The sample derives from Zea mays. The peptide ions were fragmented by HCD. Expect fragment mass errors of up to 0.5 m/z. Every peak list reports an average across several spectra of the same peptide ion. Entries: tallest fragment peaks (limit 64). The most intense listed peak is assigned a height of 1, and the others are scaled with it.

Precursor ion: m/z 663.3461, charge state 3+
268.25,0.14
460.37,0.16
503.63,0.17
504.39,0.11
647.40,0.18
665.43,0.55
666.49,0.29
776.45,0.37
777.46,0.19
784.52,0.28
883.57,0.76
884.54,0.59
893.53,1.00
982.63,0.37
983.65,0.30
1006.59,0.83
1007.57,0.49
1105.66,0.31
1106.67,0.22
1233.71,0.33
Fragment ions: b3 at 268.25, y5-18 at 647.40, y5 at 665.43, y5 isotope at 666.49, y6-18 at 776.45, y6-18 isotope at 777.46, b16^2+ at 784.52, b10 at 883.57, y7 at 893.53, b11 at 982.63, b11 isotope at 983.65, y8 at 1006.59, y8 isotope at 1007.57, y9 at 1105.66, y9 isotope at 1106.67, y11 at 1233.71
Ranked matches:
#1 VPASFGPVGAVLVEN[Deamidated]EHHK | probable, 90%
Theoretical neutral mass: 1987.0163 Da | Share of listed intensity explained: 87%